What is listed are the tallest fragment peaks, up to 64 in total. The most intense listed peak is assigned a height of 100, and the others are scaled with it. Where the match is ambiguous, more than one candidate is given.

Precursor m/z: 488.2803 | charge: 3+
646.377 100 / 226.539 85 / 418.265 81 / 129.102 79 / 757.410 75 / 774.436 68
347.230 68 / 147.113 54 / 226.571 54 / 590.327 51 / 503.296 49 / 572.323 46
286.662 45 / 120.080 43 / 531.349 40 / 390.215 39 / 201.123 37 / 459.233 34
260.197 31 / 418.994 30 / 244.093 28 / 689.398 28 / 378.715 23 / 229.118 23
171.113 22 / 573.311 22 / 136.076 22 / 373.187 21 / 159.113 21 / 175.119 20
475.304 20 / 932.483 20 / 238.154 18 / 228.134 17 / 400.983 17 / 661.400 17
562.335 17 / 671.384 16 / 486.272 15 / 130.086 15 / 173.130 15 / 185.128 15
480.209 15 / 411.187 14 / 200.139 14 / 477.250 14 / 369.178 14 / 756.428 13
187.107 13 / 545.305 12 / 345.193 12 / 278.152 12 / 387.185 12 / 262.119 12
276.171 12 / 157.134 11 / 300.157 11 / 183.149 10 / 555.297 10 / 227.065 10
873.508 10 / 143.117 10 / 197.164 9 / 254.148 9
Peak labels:
147.113 → y1 +K
260.197 → y2 +L
347.230 → y3 +S
418.265 → y4 +A
531.349 → y5 +L
646.377 → y6 +D
774.436 → y7 +Q
873.508 → y8 +V
276.171 → b2 +KF
390.215 → b3 +N
503.296 → b4 +I
590.327 → b5 +S
689.398 → b6 +V
932.483 → b8 +QD
129.102 → y1-18
130.086 → y1-17
201.123 → y4-17^2+
756.428 → y7-18
757.410 → y7-17
378.715 → y7-18^2+
373.187 → b3-17
486.272 → b4-17
572.323 → b5-18
286.662 → b5-18^2+
671.384 → b6-18
475.304 → a4
562.335 → a5
661.400 → a6
157.134 → int. LA-28
159.113 → int. SV-28
185.128 → int. LA
187.107 → int. SV
200.139 → int. NI-28
228.134 → int. NI
229.118 → int. DL
244.093 → int. QD
262.119 → int. FN
300.157 → int. DLA
387.185 → int. DLAS
120.080 → immonium F
Rank 1: KFNISVQDLASLK (0.99)
Modifications: none
Molecular formula: C66H111N17O20
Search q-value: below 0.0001
Species: Fervidobacterium pennivorans
Neutral mass: 1461.819 Da
Order not fixed by the main ion series: K1-F2

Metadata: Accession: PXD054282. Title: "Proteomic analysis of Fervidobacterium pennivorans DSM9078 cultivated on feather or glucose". Sampled organism(s): Fervidobacterium pennivorans DSM 9078. Recorded for this sample: strain: DSM 9078; genome: CP003260. Protease used: trypsin. Recorded on Orbitrap Exploris 480.